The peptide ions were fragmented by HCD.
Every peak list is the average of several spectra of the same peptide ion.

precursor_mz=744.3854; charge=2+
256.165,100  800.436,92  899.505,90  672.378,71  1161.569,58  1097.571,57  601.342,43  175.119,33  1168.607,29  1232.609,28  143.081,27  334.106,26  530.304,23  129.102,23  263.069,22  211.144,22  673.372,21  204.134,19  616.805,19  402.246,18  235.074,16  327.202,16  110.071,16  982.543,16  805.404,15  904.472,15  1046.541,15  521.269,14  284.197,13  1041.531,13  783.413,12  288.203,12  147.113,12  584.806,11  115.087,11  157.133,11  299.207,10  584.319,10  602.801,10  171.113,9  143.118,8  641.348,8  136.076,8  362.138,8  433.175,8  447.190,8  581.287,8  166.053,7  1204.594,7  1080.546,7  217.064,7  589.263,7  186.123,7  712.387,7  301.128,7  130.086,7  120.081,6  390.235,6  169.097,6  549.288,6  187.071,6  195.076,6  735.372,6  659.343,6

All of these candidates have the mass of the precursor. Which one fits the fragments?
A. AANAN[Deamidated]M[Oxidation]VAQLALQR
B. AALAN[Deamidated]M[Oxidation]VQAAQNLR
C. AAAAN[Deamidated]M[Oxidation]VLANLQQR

Chosen: B (AALAN[Deamidated]M[Oxidation]VQAAQNLR).

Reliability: 0.99
Assigned peaks: 175.119 [y1]; 288.203 [y2]; 402.246 [y3]; 530.304 [y4]; 601.342 [y5]; 672.378 [y6]; 800.436 [y7]; 899.505 [y8]; 1046.541 [y9]; 1161.569 [y10]; 581.287 [y10²⁺]; 1232.609 [y11]; 616.805 [y11²⁺]; 143.081 [b2]; 256.165 [b3]; 327.202 [b4]; 589.263 [b6]; 584.319 [y5-NH3]; 783.413 [y7-NH3]; 982.543 [y9-CH4SO]; 1097.571 [y10-CH4SO]; 549.288 [y10-CH4SO²⁺]; 1168.607 [y11-CH4SO]; 584.806 [y11-CH4SO²⁺]; 115.087 [a2]; 299.207 [a4]; 712.387 [precursor-CH4SO²⁺]; 735.372 [precursor-H2O²⁺]; 187.071 [internal AN[Deamidated]]; 235.074 [internal N[Deamidated]M[Oxidation]-CO]; 263.069 [internal N[Deamidated]M[Oxidation]]; 334.106 [internal AN[Deamidated]M[Oxidation]]; 362.138 [internal N[Deamidated]M[Oxidation]V]; 433.175 [internal AN[Deamidated]M[Oxidation]V]; 447.190 [internal LAN[Deamidated]M[Oxidation]]; 673.372 [y6 13C]